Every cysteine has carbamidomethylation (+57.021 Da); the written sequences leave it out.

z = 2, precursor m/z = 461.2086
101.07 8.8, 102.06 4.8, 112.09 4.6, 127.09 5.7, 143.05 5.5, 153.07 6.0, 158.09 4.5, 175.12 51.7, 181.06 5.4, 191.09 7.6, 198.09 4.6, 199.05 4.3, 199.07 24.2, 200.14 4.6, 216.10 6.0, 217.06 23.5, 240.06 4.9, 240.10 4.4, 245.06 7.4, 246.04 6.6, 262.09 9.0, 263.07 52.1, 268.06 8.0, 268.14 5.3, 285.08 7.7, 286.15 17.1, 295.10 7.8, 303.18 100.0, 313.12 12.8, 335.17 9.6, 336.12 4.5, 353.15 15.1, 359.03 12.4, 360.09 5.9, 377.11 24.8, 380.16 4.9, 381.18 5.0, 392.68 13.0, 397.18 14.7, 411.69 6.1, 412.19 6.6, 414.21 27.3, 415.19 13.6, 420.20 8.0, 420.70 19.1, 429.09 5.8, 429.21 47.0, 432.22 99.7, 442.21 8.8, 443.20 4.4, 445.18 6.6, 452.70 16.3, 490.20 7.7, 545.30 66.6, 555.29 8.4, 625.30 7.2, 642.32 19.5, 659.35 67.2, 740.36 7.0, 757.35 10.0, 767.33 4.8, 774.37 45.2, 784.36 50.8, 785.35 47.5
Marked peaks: 303.18 y2, 432.22 y3, 659.35 y5, 545.30 y4, 263.07 b2, 175.12 y1, 429.21 prec-CH4SO++, 774.37 y6, 414.21 y3-H2O, 377.11 b3, 199.07 b2-CH4SO, 642.32 y5-NH3, 286.15 y2-NH3, 452.70 prec-NH3++, 415.19 y3-NH3, 313.12 b3-CH4SO, 757.35 y6-NH3, 101.07 Imm-Q, 490.20 b4, 245.06 b2-H2O, 360.09 b3-NH3, 102.06 Imm-E, 112.09 Imm-R-NH3, 158.09 y1-NH3
Sequence: M[Oxidation]DNIEQR 0.99
Molecular formula: C35H60N12O15S | Calculated mass: 920.4022 Da | Mass error: +0.5 ppm | Share of listed intensity explained: 65% | Cleavages seen: 6 of 6 | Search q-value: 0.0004 | Protein match: Acyl carrier protein (acpP, Q2SXU4) | Measured neutral mass: 920.403 Da | Stretches of unproven order: none

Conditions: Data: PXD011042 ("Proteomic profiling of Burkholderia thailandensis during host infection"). Species in the dataset: Homo sapiens and Burkholderia thailandensis. For digestion, trypsin was used. Measured on Q Exactive.